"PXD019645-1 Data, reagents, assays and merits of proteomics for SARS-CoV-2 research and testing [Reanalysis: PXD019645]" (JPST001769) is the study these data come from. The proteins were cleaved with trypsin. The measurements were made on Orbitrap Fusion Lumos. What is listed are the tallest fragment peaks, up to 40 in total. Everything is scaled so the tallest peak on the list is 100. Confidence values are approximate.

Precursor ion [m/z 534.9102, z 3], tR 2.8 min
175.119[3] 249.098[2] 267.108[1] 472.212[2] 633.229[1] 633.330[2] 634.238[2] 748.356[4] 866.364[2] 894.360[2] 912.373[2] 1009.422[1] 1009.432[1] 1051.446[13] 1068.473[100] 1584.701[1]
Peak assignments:
ion	m/z
y1+ +R	175.12
y5+	633.33
y6+ +D	748.36
b2+ +EH	267.11
b2-H2O+	249.10
Proposed peptide: EHVM(+15.99)NEVDTNKDR
Match confidence: 90%
Mods: oxidation on M4
Elemental formula: C63H103N21O26S
Share of listed intensity explained: 9%
Cleavages seen: 4 of 12